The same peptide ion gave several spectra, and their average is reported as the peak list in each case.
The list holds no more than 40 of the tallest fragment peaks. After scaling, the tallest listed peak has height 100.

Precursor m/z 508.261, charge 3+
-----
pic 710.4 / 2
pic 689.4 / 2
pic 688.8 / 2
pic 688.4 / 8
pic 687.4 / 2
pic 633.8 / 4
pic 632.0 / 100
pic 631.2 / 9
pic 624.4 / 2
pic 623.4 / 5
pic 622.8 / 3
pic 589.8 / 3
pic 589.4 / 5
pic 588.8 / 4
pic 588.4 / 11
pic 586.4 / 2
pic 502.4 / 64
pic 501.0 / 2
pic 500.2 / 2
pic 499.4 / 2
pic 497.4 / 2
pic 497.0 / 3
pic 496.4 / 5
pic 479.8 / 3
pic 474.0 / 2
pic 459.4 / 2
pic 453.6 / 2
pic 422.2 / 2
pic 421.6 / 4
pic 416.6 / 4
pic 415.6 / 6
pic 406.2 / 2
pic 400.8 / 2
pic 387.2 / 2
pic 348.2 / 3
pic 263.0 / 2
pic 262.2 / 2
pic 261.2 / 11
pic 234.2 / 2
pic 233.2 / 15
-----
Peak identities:
  687.4 y6
  400.8 y7^2
  479.8 y9^2
  588.4 y11^2
  632.0 y12^2
  688.4 y13^2
  261.2 b2
  348.2 b3
  233.2 a2
  502.4 p-H2O^3
Top candidate: FLSC(+57.02)GGTLTAKPDR 99%
Modified residues: carbamidomethylation on C4
Formula: C65H107N19O21S
Calculated monoisotopic mass: 1521.7610 Da
Share of listed intensity explained: 71%
Bond coverage: 6 of 13
Stretches of unproven order: C4-G5, G6-T7, T9-R14

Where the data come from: The sample was prepared from Danio rerio. Tandem mass spectra were obtained by CID. MS2 resolution: low (0.5 m/z tolerance).